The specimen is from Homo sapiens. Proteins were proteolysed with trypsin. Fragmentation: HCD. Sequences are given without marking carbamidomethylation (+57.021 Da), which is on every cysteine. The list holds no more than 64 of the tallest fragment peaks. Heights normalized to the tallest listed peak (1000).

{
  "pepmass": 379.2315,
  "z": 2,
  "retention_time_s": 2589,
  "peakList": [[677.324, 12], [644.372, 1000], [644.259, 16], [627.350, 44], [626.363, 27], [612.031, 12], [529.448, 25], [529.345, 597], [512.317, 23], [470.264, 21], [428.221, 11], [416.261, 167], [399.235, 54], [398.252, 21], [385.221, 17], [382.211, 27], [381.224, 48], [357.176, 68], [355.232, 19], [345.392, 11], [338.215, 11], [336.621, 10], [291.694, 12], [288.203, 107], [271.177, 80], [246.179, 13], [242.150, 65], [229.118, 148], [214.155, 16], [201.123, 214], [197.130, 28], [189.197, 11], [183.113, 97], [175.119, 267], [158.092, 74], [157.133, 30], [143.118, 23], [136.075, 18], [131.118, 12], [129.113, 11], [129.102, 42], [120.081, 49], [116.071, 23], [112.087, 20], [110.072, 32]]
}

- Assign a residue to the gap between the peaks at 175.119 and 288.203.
  The gap amounts to 113.084; the matching residue is leucine or isoleucine (L/I) at residue mass 113.084.

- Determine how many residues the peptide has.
  The peptide has 7 residues.

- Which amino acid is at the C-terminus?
  Arginine, written R.

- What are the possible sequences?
  LDLAGLR (good, 90%); else LDIAAVR (speculative, 10%)
The fragments do not clearly separate these candidates.

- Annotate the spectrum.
  imm. R-NH3 (112.087); imm. R (129.113); y1-NH3 (158.092); y1 (175.119); a2 (201.123); b2 (229.118); int. LAG (242.150); y2-NH3 (271.177); y2 (288.203); int. LAGL (355.232); int. DLAG (357.176); y4-H2O (398.252); y4-NH3 (399.235); y4 (416.261); b5 (470.264); y5-NH3 (512.317); y5 (529.345); y6-H2O (626.363); y6-NH3 (627.350); y6 (644.372)

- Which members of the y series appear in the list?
  y1, y2, y4, y5 and y6.

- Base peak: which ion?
  At m/z 644.372: y6, corresponding to the last 6 residues (DLAGLR), charge 1+.

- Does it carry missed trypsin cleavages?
  It has none.

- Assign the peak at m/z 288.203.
  At m/z 288.203: y2, corresponding to the last 2 residues (LR), charge 1+.